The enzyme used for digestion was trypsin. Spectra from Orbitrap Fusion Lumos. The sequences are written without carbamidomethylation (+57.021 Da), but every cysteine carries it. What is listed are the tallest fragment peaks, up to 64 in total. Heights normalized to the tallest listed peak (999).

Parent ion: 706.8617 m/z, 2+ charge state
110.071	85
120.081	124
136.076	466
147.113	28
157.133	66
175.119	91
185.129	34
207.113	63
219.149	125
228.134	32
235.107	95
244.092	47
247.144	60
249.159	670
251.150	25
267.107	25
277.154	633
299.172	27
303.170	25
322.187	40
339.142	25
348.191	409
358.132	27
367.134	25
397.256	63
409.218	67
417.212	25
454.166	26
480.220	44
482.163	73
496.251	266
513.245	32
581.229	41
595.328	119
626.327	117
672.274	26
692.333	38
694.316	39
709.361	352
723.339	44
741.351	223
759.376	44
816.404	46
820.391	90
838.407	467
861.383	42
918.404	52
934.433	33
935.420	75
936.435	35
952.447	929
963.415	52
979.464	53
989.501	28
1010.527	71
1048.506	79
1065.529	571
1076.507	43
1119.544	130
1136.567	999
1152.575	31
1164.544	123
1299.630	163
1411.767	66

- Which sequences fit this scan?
  IYALNENVSSFR
Probability: 99%
Other candidates: n/a

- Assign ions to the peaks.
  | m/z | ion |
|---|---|
| 120.081 | Imm-F |
| 136.076 | Imm-Y |
| 157.133 | int(AL-28) |
| 175.119 | y1 |
| 185.129 | int(AL) |
| 207.113 | int(YA-28) |
| 228.134 | int(LN) |
| 235.107 | int(YA) |
| 244.092 | int(NE) |
| 249.159 | a2 |
| 277.154 | b2 |
| 299.172 | int(ALN) |
| 322.187 | y2 |
| 348.191 | b3 |
| 409.218 | y3 |
| 496.251 | y4 |
| 692.333 | y6-17 |
| 709.361 | y6 |
| 820.391 | y7-18 |
| 838.407 | y7 |
| 934.433 | y8-18 |
| 935.420 | y8-17 |
| 952.447 | y8 |
| 1048.506 | y9-17 |
| 1065.529 | y9 |
| 1119.544 | y10-17 |
| 1136.567 | y10 |
| 1299.630 | y11 |

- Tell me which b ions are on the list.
  b2 and b3.

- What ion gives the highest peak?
  The ion y10 gives the peak at m/z 1136.567; it corresponds to the last 10 residues (ALNENVSSFR), charge 1+.

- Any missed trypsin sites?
  No site was missed.

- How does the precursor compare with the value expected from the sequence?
  Computed m/z 706.8621, giving -0.5 ppm error.